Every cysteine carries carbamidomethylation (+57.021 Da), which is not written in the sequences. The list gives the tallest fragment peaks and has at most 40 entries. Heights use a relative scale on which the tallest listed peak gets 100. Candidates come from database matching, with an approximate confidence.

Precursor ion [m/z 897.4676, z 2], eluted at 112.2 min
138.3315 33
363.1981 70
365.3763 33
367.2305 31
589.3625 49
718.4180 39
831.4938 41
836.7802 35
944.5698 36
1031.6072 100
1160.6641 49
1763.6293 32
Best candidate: GFGSDK(+42.01)ESILELITSR
Conf.: 90%
Alternative assignments: -
Mods: acetylation on K6
Chemical formula: C78H128N20O28
Mass error: -0.0 ppm
Explained intensity: 70%
Backbone bonds with an ion: 7 of 15
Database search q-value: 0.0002
Neutral mass: 1792.921 Da
Order taken from the database: G1-K6, T14-R16
Peak annotations: 1031.6072 [y9], 363.1981 [y3], 1160.6641 [y10], 589.3625 [y5], 831.4938 [y7], 718.4180 [y6], 944.5698 [y8]

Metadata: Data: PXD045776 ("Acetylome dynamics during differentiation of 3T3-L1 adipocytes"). The specimen is from Mus musculus. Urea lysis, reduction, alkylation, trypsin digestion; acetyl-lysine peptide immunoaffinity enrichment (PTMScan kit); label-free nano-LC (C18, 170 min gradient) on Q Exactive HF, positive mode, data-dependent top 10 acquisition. The sample: strain: 3T3-L1; material: differentiating adipocyte cells; extract: acetyl-lysine peptide immunoaffinity enrichment. Digestion of the proteins employed trypsin. Source instrument: Q Exactive HF.